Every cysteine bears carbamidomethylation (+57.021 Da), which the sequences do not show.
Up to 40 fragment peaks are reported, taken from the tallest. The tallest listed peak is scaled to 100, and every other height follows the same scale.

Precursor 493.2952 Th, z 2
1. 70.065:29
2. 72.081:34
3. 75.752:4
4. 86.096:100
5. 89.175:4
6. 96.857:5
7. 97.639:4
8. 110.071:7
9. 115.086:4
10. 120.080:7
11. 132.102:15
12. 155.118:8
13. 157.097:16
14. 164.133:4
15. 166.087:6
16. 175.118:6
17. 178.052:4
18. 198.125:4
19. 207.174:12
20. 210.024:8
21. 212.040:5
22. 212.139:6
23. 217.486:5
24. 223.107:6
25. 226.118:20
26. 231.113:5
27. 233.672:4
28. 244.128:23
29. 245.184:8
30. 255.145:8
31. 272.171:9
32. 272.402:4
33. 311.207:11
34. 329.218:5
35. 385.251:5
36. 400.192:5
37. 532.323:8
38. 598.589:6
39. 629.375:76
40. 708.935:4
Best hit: VGSLPFLPR
Estimated confidence: secure
Error: +0.2 ppm
Bond coverage: 7 of 8
Organism: Mus musculus
Specificity: one end was not made by the enzyme
Order not fixed by the main ion series: V1-G2
Annotation:
immonium L/I	86.096
y5	629.375
immonium V	72.081
immonium P	70.065
b3	244.128
b3-18	226.118
b2	157.097
y2	272.171
y4	532.323
y2-17	255.145
immonium F	120.080
y1	175.118
y3	385.251

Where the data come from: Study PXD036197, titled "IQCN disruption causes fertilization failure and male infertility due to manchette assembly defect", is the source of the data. The sample was obtained from Mus musculus. Conditions of this sample: strain: C57BL/6J; material: testis; time: 8 weeks of age; extract: calmodulin immunoprecipitation eluate. Digestion protease: trypsin. Note that the instrument was Q Exactive HF. Fragments with a clear isotope pattern were recalculated as singly charged ions.